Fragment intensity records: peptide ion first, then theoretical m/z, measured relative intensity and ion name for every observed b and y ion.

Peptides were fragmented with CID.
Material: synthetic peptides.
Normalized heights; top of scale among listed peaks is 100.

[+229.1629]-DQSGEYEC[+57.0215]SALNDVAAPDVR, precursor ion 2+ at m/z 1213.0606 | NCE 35
345.197 3 b_1
473.256 8 b_2
486.267 20 y_4
557.304 18 y_5
560.288 10 b_3
570.804 1 y_11++
614.320 4 y_12++
617.309 11 b_4
628.341 29 y_6
694.335 1 y_13++
727.410 90 y_7
746.352 24 b_5
840.388 5 y_15++
842.437 18 y_8
904.910 1 y_16++
909.415 18 b_6
933.420 4 y_17++
956.480 13 y_9
976.936 4 y_18++
1038.458 35 b_7
1069.564 18 y_10
1140.601 12 y_11
1198.488 9 b_8
1227.633 10 y_12
1285.520 9 b_9
1356.557 16 b_10
1387.663 26 y_13
1469.642 14 b_11
1516.706 15 y_14
1583.685 13 b_12
1679.769 25 y_15
1698.711 100 b_13
1797.780 27 b_14
1865.833 11 y_17
1868.817 29 b_15
1939.854 40 b_16
1952.865 13 y_18

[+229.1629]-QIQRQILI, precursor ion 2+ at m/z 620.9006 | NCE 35
245.186 4 y_2
358.229 17 b_1
378.240 17 b_4++
442.269 35 b_5++
471.313 14 b_2
486.329 2 y_4
498.811 68 b_6++
555.353 100 b_7++
599.371 24 b_3
642.430 4 y_5
755.473 7 b_4
770.488 11 y_6
883.531 23 b_5
996.615 7 b_6
1109.699 2 b_7

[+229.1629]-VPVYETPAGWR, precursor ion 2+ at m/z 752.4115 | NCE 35
329.239 32 b_1
489.257 1 y_4
525.360 2 b_3
586.310 4 y_5
588.296 2 y_10++
687.357 14 y_6
688.423 6 b_4
816.400 3 y_7
817.466 12 b_5
918.513 6 b_6
979.463 6 y_8
1078.532 1 y_9
1086.603 2 b_8
1143.625 2 b_9
1175.584 100 y_10
1329.704 1 b_10

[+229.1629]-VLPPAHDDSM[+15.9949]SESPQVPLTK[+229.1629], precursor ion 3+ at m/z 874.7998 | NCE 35
329.239 4 b_1
376.276 9 y_1
442.323 15 b_2
477.323 5 y_2
480.279 3 b_7++
506.324 5 y_7++
537.793 7 b_8++
539.375 1 b_3
549.840 3 y_8++
581.309 4 b_9++
590.407 3 y_3
614.361 3 y_9++
636.428 1 b_4
654.826 5 b_10++
657.877 4 y_10++
687.460 100 y_4
698.342 7 b_11++
707.465 7 b_5
731.395 3 y_11++
762.864 15 b_12++
774.911 12 y_12++
786.529 11 y_5
806.380 45 b_13++
832.424 53 y_13++
844.524 12 b_6
854.906 5 b_14++
914.587 4 y_6
918.935 20 b_15++
958.467 3 y_15++
959.551 14 b_7
968.470 77 b_16++
993.986 1 y_16++
1011.640 45 y_7
1016.996 3 b_17++
1073.538 3 b_18++
1074.578 5 b_8
1091.038 4 y_18++
1098.672 15 y_8
1124.062 3 b_19++
1147.580 4 y_19++
1161.610 1 b_9
1227.715 3 y_9
1314.747 3 y_10
1524.720 1 b_12
1548.814 1 y_12
1611.752 4 b_13

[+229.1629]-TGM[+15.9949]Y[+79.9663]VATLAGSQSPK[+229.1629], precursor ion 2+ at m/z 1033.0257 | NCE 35
331.218 5 b_1
376.276 44 y_1
388.239 4 b_2
473.328 51 y_2
508.801 3 y_8++
535.275 5 b_3
559.324 7 y_9++
560.361 23 y_3
688.419 15 y_4
775.451 23 y_5
778.304 5 b_4
832.473 47 y_6
839.410 4 y_13++
877.373 17 b_5
903.510 45 y_7
948.410 18 b_6
1016.594 100 y_8
1049.458 4 b_7
1117.641 22 y_9
1162.542 14 b_8
1188.679 19 y_10
1233.579 18 b_9
1287.747 8 y_11
1290.600 6 b_10
1377.632 3 b_11
1505.691 10 b_12
1530.777 4 y_12
1592.723 7 b_13
1689.776 4 b_14
1734.833 3 y_14

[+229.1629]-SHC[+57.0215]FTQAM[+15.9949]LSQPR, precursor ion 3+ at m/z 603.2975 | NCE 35
175.119 4 y_1
272.172 63 y_2
307.650 20 b_3++
317.202 2 b_1
374.195 6 y_6++
381.184 28 b_4++
400.230 28 y_3
409.713 6 y_7++
431.708 26 b_5++
454.261 24 b_2
473.742 11 y_8++
487.262 100 y_4
495.737 94 b_6++
524.266 19 y_9++
531.255 76 b_7++
600.346 11 y_5
614.292 11 b_3
661.315 63 b_9++
704.831 33 b_10++
746.345 4 y_12++
747.382 41 y_6
761.360 41 b_4
768.860 67 b_11++
817.387 7 b_12++
818.419 50 y_7
862.408 13 b_5
946.477 20 y_8
990.466 7 b_6
1047.525 15 y_9
1061.504 4 b_7

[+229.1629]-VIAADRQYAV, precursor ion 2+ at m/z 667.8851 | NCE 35
329.239 54 b_1
428.266 32 b_6++
442.323 36 b_2
480.245 1 y_4
492.295 19 b_7++
513.360 33 b_3
573.827 57 b_8++
584.397 29 b_4
609.346 99 b_9++
636.346 98 y_5
699.424 100 b_5
751.373 11 y_6
822.410 22 y_7
855.525 10 b_6
893.448 54 y_8
983.584 2 b_7
1006.532 99 y_9
1146.647 2 b_8
1217.684 1 b_9

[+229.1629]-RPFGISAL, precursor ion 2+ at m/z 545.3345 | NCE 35
203.139 7 y_2
290.171 3 y_3
344.211 44 b_4++
386.271 13 b_1
400.753 15 b_5++
444.269 100 b_6++
460.277 1 y_5
479.787 73 b_7++
630.393 3 b_3
687.414 8 b_4
704.398 13 y_7
800.498 20 b_5
887.530 14 b_6
958.567 9 b_7

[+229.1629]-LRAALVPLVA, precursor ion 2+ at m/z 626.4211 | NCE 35
189.123 1 y_2
377.760 2 b_5++
399.260 9 y_4
427.295 13 b_6++
475.821 22 b_7++
498.329 1 y_5
532.363 95 b_8++
581.897 100 b_9++
611.413 1 y_6
754.514 5 b_5
853.582 47 b_6
1063.719 14 b_8

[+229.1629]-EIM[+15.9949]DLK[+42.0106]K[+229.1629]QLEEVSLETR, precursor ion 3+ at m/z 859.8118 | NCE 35
276.167 10 y_2
359.213 9 b_1
405.209 2 y_3
472.297 5 b_2
518.293 4 y_4
602.314 1 y_10++
605.325 9 y_5
619.332 2 b_3
687.907 9 b_7++
704.394 19 y_6
734.359 22 b_4
751.936 17 b_8++
780.943 14 y_11++
808.478 13 b_9++
833.436 21 y_7
847.443 5 b_5
865.996 3 y_12++
873.000 7 b_10++
922.538 100 y_13++
937.521 10 b_11++
962.479 9 y_8
980.052 7 y_14++
987.055 7 b_12++
1017.549 5 b_6
1030.571 5 b_13++
1053.569 6 y_15++
1075.563 9 y_9
1087.113 5 b_14++
1110.111 6 y_16++
1151.634 34 b_15++
1202.158 10 b_16++
1203.622 11 y_10
1374.807 1 b_7
1560.879 2 y_11

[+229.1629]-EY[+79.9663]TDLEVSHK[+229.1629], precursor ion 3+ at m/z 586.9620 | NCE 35
257.171 37 y_2++
300.687 38 y_3++
350.221 35 y_4++
359.213 8 b_1
376.276 90 y_1
414.742 9 y_5++
471.285 70 y_6++
513.335 62 y_2
528.798 8 y_7++
579.322 1 y_8++
600.367 56 y_3
602.242 7 b_2
692.305 12 b_9++
699.435 16 y_4
700.837 9 y_9++
703.290 5 b_3
818.317 100 b_4
828.478 4 y_5
931.401 24 b_5
1060.444 45 b_6
1159.512 14 b_7
1246.544 2 b_8

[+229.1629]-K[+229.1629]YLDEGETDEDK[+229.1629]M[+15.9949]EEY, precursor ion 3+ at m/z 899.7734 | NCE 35
432.291 5 b_3++
489.805 100 b_4++
554.326 26 b_5++
582.837 5 b_6++
587.202 5 y_4
647.358 32 b_7++
697.882 16 b_8++
755.396 63 b_9++
795.838 21 y_11++
819.917 21 b_10++
863.576 11 b_3
877.430 42 b_11++
944.460 21 y_5
978.602 11 b_4
1056.059 16 b_12++
1059.487 11 y_6
1107.645 5 b_5
1188.529 16 y_7
1293.709 5 b_7
1719.710 5 y_12

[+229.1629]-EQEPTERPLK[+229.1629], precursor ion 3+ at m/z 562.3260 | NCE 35
293.710 6 y_3++
359.213 9 b_1
371.760 22 y_4++
376.276 16 y_1
436.282 3 y_5++
486.806 2 y_6++
487.271 9 b_2
489.360 5 y_2
535.332 100 y_7++
550.283 44 b_7++
586.413 47 y_3
599.853 3 y_8++
616.314 70 b_3
655.351 9 b_9++
663.883 22 y_9++
713.367 2 b_4
742.514 3 y_4
814.414 5 b_5
943.457 10 b_6
1069.657 1 y_7

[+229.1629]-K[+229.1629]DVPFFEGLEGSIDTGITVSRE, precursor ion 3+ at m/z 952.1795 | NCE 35
294.218 1 b_1++
351.731 22 b_2++
391.194 5 y_3
401.265 11 b_3++
449.792 4 b_4++
490.262 3 y_4
523.326 9 b_5++
545.791 2 y_10++
587.428 4 b_1
591.310 19 y_5
596.860 20 b_6++
661.381 28 b_7++
682.339 2 y_13++
689.892 72 b_8++
702.455 23 b_2
704.394 5 y_6
738.881 2 y_14++
746.434 50 b_9++
761.415 17 y_7
767.391 3 y_15++
801.523 19 b_3
810.956 100 b_10++
831.913 4 y_16++
839.466 39 b_11++
862.463 44 y_8
882.982 32 b_12++
898.576 4 b_4
905.447 3 y_17++
939.524 7 b_13++
977.490 36 y_9
978.981 5 y_18++
997.038 45 b_14++
1027.507 4 y_19++
1045.645 6 b_5
1047.562 11 b_15++
1076.072 19 b_16++
1077.042 4 y_20++
1090.574 18 y_10
1132.614 25 b_17++
1134.555 2 y_21++
1177.606 16 y_11
1183.138 7 b_18++
1192.713 6 b_6
1232.672 8 b_19++
1234.627 50 y_12
1276.188 3 b_20++
1321.756 8 b_7
1354.239 1 b_21++
1363.670 21 y_13
1378.777 3 b_8
1476.754 4 y_14
1491.861 5 b_9
1533.776 10 y_15
1620.904 1 b_10
1662.818 2 y_16
1809.886 2 y_17